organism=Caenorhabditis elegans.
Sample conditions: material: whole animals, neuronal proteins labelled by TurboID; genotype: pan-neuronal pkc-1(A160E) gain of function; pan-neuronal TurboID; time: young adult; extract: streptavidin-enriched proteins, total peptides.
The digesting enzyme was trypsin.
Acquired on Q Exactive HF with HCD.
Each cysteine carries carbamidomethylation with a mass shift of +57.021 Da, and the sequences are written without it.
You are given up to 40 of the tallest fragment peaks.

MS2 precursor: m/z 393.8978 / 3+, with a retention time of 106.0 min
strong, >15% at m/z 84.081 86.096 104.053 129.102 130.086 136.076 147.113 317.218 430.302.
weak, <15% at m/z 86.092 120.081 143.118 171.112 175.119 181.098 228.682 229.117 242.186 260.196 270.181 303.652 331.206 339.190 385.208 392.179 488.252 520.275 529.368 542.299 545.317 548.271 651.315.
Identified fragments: y1 +K = 147.11, y2 +L = 260.20, y3 +G = 317.22, y4 +L = 430.30, y5 +V = 529.37, b4 = 488.25, b5 +Y = 651.32, y1-H2O = 129.10, y1-NH3 = 130.09, y2-H2O = 242.19, internal LG-CO = 143.12, internal LG = 171.11, internal LD = 229.12, internal VLG = 270.18, internal LDY = 392.18, internal KLDY = 520.28, imm. K-NH3 = 84.08, imm. L/I = 86.10, imm. M = 104.05, imm. Y = 136.08
Candidate: MKLDYVLGLK - very high, 99%
PTMs: none | Theoretical neutral mass: 1178.6733 Da | Precursor error: -1.5 ppm | Cleavages seen: 6 of 9 | Organism: Caenorhabditis elegans | Measured neutral mass: 1178.672 Da